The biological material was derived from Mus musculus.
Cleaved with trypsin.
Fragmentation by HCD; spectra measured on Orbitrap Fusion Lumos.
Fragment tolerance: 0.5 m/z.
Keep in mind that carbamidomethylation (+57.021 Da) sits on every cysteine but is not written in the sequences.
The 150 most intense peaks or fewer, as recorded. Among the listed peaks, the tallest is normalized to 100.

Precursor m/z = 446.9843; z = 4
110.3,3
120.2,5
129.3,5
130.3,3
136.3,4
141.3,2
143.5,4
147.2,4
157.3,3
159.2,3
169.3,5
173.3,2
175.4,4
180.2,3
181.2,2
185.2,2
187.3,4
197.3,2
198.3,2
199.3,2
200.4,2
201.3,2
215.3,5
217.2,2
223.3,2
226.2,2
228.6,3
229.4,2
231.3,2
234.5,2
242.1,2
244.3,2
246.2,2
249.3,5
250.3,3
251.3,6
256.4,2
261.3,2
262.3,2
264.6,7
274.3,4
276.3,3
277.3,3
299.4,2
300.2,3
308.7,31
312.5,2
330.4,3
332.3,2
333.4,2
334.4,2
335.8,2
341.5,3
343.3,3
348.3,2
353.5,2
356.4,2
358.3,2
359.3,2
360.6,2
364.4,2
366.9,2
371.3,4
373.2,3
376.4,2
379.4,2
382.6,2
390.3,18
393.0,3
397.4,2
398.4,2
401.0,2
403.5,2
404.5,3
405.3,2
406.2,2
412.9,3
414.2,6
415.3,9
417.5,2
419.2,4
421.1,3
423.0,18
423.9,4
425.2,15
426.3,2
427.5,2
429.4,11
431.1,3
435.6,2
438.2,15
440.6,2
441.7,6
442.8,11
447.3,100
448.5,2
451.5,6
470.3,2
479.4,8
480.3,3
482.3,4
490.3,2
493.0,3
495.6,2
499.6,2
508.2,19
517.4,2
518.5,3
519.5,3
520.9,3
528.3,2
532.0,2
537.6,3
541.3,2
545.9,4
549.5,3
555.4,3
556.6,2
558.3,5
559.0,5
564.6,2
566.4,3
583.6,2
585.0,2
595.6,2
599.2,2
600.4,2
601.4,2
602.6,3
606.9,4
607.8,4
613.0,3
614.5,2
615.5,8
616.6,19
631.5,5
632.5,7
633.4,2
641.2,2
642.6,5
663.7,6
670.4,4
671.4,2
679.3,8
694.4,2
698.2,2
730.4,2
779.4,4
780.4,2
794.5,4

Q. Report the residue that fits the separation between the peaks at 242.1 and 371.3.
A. Observed difference: 129.2. Matching residue: glutamate (E). Residue mass: 129.0.

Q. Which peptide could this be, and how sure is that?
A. QLEGQLEEKNQELAR - 0.95

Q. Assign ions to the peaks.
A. 308.7 (y5++) | 616.6 (y5+) | 442.8 (precursor-H2O++++) | 679.3 (y11++) | 615.5 (y10++) | 559.0 (y9++) | 371.3 (b3+) | 343.3 (a3+) | 246.2 (y2+) | 359.3 (y3+) | 242.1 (b2+) | 730.4 (y6+)

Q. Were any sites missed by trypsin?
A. It contains 1, located after K9.

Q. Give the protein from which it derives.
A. Liprin-alpha 4 (Ppfia4, B8QI36), residues 394 to 408.

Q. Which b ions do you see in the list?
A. b2 and b3.